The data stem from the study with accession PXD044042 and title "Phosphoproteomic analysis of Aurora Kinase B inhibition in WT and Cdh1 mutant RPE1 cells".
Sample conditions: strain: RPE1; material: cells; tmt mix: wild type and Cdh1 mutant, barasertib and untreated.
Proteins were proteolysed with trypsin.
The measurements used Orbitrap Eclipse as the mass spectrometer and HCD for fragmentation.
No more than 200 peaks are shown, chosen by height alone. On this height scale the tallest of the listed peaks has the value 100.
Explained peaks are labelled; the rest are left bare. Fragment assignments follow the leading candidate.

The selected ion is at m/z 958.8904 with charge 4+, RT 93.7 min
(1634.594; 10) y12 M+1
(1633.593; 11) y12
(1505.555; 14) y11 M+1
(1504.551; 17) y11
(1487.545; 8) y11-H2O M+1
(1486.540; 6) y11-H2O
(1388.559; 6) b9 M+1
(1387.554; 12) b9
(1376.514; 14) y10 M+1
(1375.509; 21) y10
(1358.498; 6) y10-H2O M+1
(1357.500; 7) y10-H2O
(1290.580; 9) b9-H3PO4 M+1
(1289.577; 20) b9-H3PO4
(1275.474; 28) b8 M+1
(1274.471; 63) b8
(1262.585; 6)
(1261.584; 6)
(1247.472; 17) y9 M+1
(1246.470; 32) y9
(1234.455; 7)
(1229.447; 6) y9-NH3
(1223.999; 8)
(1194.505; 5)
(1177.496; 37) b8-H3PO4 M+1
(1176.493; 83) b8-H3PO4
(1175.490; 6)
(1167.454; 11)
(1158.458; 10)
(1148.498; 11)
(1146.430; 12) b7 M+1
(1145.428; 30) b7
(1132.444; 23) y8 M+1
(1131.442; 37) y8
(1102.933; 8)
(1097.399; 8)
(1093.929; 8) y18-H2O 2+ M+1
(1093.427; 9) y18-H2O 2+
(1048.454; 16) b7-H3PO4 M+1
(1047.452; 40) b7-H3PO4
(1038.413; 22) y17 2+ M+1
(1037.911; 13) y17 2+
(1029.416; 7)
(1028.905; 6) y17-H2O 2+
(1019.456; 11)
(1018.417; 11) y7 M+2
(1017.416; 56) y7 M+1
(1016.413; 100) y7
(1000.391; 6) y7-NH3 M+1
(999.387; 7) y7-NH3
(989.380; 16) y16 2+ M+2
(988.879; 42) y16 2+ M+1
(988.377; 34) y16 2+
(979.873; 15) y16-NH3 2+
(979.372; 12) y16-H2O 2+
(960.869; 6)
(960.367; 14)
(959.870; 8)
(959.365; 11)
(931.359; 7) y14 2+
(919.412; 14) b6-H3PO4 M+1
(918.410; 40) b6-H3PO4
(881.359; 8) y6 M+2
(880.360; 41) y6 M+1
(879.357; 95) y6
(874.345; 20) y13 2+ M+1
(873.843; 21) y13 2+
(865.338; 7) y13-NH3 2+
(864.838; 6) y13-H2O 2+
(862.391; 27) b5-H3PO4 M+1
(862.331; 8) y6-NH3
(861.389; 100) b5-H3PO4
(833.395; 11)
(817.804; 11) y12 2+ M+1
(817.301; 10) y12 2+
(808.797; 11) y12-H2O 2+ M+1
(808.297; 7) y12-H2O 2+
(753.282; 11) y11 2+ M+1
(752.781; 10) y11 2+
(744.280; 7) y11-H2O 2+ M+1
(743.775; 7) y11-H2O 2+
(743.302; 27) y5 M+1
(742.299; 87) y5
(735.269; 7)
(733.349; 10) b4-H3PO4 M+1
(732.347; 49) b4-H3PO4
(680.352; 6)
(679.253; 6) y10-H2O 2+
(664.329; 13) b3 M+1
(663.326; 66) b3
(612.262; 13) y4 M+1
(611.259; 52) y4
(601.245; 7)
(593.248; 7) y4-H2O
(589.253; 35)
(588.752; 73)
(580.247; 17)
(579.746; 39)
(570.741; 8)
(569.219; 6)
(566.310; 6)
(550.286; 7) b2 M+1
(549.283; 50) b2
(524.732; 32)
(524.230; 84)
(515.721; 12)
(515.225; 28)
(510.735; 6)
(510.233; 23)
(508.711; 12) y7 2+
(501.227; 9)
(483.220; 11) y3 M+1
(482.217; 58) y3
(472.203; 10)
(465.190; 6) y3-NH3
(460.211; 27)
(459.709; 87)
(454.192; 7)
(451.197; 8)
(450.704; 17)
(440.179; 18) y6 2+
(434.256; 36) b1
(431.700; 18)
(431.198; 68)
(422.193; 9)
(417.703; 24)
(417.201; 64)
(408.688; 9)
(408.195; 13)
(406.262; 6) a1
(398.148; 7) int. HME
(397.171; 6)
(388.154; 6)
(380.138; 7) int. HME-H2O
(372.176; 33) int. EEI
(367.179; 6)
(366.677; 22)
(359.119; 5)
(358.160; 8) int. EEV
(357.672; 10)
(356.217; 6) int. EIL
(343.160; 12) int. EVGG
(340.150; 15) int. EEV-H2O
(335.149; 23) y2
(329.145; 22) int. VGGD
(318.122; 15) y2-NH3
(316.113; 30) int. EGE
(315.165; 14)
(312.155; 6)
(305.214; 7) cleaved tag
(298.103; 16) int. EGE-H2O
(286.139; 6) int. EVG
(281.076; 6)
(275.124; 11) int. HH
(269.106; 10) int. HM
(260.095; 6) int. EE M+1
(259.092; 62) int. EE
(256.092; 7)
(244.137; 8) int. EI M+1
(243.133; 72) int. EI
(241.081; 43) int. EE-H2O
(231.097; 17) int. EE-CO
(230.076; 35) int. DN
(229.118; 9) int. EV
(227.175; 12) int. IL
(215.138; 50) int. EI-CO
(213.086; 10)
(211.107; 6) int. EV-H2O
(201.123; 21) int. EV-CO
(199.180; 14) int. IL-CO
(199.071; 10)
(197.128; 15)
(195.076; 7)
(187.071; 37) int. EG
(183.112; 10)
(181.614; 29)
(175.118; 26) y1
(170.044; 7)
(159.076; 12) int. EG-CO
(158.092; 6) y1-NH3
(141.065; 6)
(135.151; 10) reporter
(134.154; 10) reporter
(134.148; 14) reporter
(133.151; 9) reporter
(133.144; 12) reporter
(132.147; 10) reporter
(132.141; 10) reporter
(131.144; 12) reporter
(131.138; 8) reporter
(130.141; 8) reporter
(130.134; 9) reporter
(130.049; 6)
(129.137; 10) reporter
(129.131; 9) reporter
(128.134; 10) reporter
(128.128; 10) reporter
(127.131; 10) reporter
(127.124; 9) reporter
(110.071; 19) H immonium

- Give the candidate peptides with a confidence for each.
  (tmtpro)-EDNS(ph)EGEEILEEVGGDLEEEDDHHMEFC(cam)R
Reliability: high
Competing matches: none close

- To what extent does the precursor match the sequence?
  Error in ppm: -1.0 (calculated m/z 958.8913).